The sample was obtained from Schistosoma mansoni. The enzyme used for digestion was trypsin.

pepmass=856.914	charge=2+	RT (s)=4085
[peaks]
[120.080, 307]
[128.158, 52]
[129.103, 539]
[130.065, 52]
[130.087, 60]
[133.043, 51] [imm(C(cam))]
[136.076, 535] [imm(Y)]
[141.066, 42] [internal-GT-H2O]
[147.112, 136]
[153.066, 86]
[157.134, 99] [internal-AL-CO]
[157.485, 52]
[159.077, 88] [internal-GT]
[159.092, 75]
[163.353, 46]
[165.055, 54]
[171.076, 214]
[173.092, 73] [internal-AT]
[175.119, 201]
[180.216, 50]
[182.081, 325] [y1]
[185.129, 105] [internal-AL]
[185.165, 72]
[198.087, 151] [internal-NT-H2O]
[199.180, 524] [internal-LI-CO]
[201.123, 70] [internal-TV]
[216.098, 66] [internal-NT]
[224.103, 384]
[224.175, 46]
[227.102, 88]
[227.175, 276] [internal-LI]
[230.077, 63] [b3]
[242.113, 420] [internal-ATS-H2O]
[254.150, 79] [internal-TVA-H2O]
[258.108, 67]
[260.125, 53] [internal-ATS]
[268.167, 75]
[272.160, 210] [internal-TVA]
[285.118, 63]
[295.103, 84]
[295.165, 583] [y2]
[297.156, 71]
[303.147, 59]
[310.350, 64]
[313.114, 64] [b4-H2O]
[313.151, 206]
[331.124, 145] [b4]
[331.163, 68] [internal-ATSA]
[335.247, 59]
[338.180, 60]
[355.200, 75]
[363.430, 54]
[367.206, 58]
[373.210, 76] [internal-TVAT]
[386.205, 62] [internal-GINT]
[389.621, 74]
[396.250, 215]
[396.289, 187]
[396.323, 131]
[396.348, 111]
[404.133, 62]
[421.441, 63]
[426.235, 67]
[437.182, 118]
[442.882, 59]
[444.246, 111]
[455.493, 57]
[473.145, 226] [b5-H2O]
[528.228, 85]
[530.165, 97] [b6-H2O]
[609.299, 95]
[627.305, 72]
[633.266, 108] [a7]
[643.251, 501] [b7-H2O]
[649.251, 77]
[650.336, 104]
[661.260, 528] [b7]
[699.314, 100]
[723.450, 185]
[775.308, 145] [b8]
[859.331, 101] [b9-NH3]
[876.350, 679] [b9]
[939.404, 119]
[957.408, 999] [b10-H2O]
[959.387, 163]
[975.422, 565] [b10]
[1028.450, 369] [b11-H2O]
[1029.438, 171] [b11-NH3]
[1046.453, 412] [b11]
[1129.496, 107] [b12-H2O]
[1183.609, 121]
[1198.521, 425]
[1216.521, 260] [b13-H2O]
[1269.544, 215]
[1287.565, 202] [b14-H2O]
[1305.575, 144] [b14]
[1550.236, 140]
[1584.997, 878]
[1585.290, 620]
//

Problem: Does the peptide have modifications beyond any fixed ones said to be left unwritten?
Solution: Yes, modified as follows: carbamidomethylation on C5.

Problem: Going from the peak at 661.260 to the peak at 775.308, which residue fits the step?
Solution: Taking the difference yields 114.048, in agreement with asparagine (N), residue mass 114.043.

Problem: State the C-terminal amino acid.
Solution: That is tyrosine (Y).

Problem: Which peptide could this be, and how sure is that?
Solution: GDGTC(+57.02)GINTVATSALIY
Conf.: 0.99

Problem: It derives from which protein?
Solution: Cathepsin F (C01 family) (G4VBC4), residues 441 to 457.

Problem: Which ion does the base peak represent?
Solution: m/z 957.408 is b10-H2O: the first 10 residues (GDGTCGINTV), charge 1+ after loss of water.